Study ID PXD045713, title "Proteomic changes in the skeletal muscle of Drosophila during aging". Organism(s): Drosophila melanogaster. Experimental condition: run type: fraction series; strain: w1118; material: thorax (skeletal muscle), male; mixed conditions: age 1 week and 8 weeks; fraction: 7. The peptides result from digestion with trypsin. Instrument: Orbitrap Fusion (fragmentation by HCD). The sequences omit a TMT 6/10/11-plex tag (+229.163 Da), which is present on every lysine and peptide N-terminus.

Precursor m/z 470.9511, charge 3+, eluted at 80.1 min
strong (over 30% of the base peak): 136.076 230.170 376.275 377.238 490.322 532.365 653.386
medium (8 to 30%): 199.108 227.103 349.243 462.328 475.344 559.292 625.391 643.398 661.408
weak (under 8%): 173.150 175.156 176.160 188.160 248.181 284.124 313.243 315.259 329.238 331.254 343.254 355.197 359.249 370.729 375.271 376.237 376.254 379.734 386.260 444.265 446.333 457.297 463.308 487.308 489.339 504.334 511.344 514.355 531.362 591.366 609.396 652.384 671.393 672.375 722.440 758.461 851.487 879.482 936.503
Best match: FLYPEGVK (confidence 0.99)
Modifications: only the fixed ones
Elemental formula: C63[13C]8H109N11[15N]2O16
Explained intensity: 89%
Backbone bonds with an ion: 7 of 7
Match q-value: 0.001
Precursor neutral mass: 1409.831 Da
Ion assignments:
y1+	376.275
y2+	475.344
y3+	532.365
y4+	661.408
y5+	758.461
y5++	379.734
b1+	377.238
b2+	490.322
b3+	653.386
b5+	879.482
b6+	936.503
y1-NH3+	359.249
y3-H2O+	514.355
y4-H2O+	643.398
y5-H2O++	370.729
a1+	349.243
a2+	462.328
a3+	625.391
a5+	851.487
internal PE-CO	199.108
internal PE	227.103
internal PEG	284.124
imm. Y	136.076
intact tag	230.170